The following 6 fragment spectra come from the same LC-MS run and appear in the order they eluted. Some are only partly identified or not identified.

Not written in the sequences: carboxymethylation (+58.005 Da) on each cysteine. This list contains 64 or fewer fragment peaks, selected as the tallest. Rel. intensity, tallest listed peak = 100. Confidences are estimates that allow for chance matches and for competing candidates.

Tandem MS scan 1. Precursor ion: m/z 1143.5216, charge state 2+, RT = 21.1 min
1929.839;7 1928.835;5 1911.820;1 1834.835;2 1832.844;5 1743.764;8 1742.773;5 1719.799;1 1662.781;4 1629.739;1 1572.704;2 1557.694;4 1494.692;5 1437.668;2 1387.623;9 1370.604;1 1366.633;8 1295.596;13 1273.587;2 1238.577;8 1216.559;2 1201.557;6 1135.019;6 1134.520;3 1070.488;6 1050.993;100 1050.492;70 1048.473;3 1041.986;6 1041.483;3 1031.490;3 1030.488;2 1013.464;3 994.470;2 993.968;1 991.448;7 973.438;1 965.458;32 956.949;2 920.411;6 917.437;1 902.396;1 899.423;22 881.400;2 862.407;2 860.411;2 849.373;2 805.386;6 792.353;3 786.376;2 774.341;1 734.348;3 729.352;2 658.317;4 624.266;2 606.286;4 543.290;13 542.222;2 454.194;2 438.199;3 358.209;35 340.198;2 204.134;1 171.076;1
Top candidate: none found

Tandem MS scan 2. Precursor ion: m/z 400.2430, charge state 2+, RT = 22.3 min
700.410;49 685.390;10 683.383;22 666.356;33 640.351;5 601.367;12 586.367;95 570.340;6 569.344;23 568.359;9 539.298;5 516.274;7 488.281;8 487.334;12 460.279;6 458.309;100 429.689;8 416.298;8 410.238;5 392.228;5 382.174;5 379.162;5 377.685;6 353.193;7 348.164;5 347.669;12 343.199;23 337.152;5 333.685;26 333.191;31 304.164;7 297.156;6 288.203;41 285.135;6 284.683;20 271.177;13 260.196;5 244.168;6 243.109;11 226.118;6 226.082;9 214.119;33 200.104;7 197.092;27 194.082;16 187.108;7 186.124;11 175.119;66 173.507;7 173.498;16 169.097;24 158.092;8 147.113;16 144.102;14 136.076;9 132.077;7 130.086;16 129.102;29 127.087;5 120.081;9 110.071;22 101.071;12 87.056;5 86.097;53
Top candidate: VNQGLIR (85%) or other (15%)
Monoisotopic mass: 798.4712 Da; Mass error: +0.3 ppm; Matched intensity: 52%
Fragment matches:
| m/z | ion |
|---|---|
| 86.097 | imm. L/I |
| 87.056 | imm. N |
| 101.071 | imm. Q |
| 158.092 | y1-17 |
| 175.119 | y1 |
| 186.124 | a2 |
| 197.092 | b2-17 |
| 214.119 | b2 |
| 243.109 | int. NQ |
| 271.177 | y2-17 |
| 288.203 | y2 |
| 382.174 | b4-17 |
| 458.309 | y4 |
| 569.344 | y5-17 |
| 586.367 | y5 |
| 683.383 | y6-17 |
| 700.410 | y6 |

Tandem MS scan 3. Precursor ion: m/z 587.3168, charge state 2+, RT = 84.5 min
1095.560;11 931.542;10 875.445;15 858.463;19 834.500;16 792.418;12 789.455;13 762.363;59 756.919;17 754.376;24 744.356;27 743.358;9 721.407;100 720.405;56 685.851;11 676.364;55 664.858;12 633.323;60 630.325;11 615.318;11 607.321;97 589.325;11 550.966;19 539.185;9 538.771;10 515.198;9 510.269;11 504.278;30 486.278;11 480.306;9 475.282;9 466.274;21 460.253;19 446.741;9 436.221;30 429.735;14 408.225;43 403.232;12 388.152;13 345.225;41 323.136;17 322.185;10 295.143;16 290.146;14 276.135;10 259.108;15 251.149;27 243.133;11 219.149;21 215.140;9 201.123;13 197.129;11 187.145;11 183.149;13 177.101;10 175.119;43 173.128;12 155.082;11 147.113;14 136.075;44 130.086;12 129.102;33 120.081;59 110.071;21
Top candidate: EGGPLLFDGIR (95%)
Monoisotopic mass: 1172.6190 Da; Mass error: +0.1 ppm; Matched intensity: 25%
Fragment matches:
| m/z | ion |
|---|---|
| 120.081 | imm. F |
| 175.119 | y1 |
| 323.136 | b4-18 |
| 345.225 | y3 |
| 436.221 | b5-18 |
| 460.253 | y4 |
| 607.321 | y5 |
| 720.405 | y6 |

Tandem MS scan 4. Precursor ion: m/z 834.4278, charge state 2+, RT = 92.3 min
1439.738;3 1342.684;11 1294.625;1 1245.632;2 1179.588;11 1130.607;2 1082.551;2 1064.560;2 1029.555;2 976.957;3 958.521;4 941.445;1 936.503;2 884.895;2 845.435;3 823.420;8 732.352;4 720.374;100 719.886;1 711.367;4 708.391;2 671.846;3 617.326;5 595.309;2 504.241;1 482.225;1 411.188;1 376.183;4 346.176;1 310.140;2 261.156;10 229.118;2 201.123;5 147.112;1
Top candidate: no peptide assigned

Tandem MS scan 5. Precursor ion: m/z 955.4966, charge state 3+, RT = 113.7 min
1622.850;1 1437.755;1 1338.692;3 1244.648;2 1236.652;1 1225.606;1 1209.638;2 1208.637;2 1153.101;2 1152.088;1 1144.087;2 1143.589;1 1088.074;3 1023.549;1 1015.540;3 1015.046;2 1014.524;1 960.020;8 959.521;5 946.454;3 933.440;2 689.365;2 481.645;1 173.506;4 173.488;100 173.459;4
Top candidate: unidentified

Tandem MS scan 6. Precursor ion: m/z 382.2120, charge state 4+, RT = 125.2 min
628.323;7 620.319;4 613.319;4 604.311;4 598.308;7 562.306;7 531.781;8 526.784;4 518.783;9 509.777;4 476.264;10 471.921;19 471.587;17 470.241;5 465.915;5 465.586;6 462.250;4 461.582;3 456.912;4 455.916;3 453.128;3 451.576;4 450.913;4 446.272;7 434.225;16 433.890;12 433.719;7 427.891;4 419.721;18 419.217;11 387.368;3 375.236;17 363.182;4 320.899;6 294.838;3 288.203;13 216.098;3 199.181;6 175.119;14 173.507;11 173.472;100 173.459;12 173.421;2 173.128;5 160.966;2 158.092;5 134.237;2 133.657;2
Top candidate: none found

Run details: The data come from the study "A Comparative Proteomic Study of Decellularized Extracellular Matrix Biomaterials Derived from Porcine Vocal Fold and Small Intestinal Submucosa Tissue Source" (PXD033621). Taxon: Sus scrofa. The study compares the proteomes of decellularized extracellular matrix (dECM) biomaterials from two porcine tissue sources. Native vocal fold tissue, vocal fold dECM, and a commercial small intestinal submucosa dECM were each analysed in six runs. The sample: material: vocal fold; treatment: decellularized. enzyme=trypsin. Instrument for these spectra: Orbitrap Fusion.